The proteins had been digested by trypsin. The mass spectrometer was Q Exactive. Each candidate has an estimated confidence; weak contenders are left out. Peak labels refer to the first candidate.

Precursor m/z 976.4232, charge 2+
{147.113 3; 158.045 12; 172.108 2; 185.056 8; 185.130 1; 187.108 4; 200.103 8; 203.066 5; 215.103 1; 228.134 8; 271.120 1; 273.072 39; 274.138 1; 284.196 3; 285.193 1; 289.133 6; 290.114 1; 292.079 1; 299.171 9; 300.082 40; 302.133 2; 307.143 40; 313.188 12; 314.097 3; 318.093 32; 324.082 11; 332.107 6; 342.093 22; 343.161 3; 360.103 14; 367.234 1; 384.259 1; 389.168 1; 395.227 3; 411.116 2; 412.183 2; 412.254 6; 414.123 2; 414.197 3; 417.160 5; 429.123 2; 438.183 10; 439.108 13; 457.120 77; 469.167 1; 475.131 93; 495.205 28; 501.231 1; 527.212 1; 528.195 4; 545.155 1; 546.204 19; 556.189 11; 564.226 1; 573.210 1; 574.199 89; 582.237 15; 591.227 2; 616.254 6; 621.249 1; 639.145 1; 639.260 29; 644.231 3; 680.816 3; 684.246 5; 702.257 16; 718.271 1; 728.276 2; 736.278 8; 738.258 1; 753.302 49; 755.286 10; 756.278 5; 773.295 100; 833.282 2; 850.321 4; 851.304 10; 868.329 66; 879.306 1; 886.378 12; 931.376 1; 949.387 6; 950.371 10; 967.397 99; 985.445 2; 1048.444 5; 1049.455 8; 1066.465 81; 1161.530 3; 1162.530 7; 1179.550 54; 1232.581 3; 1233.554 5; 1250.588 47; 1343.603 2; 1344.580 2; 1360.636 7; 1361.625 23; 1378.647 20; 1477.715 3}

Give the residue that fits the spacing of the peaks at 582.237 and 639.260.
Observed 57.023, residue mass 57.021, matched to glycine (G).

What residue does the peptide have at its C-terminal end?
K, that is, lysine.

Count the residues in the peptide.
Residues: 18.

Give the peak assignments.
m/z 147.113: y1
m/z 307.143: y2
m/z 438.183: y3
m/z 495.205: y4
m/z 582.237: y5
m/z 639.260: y6
m/z 753.302: y7
m/z 868.329: y8
m/z 967.397: y9
m/z 1066.465: y10
m/z 1179.550: y11
m/z 1250.588: y12
m/z 1378.647: y13
m/z 1477.715: y14
m/z 158.045: b1
m/z 273.072: b2
m/z 360.103: b3
m/z 475.131: b4
m/z 574.199: b5
m/z 702.257: b6
m/z 773.295: b7
m/z 886.378: b8
m/z 985.445: b9
m/z 289.133: y2-H2O
m/z 290.114: y2-NH3
m/z 564.226: y5-H2O
m/z 621.249: y6-H2O
m/z 736.278: y7-NH3
m/z 850.321: y8-H2O
m/z 851.304: y8-NH3
m/z 949.387: y9-H2O
m/z 950.371: y9-NH3
m/z 1161.530: y11-H2O
m/z 1162.530: y11-NH3
m/z 1232.581: y12-H2O
m/z 1233.554: y12-NH3
m/z 1360.636: y13-H2O
m/z 1361.625: y13-NH3
m/z 680.816: y13-H2O++
m/z 342.093: b3-H2O
m/z 457.120: b4-H2O
m/z 556.189: b5-H2O
m/z 684.246: b6-H2O
m/z 755.286: b7-H2O
m/z 332.107: a3
m/z 546.204: a5
m/z 172.108: int QA-CO
m/z 185.056: int DS-H2O
m/z 185.130: int AL
m/z 187.108: int DV-CO
m/z 200.103: int QA
m/z 203.066: int DS
m/z 215.103: int DV
m/z 228.134: int VQ
m/z 284.196: int ALV
m/z 292.079: int MC(+57.02)
m/z 299.171: int VQA
m/z 300.082: int DSD-H2O
m/z 302.133: int SDV
m/z 313.188: int QAL
m/z 318.093: int DSD
m/z 343.161: int DVQ
m/z 412.254: int VQAL
m/z 414.197: int DVQA
m/z 417.160: int DSDV

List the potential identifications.
(+42.01)-DDSDVQALVVDNGSGMC(+57.02)K
Reliability: very strong

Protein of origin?
Actin (DPMN_090930, A0A9D4KZI6), residues 2 to 19; it is shared, with other genes numbering 1.

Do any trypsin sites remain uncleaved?
Missed sites: 0.

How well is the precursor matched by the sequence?
Theory gives m/z 976.4222; the error is then +1.0 ppm.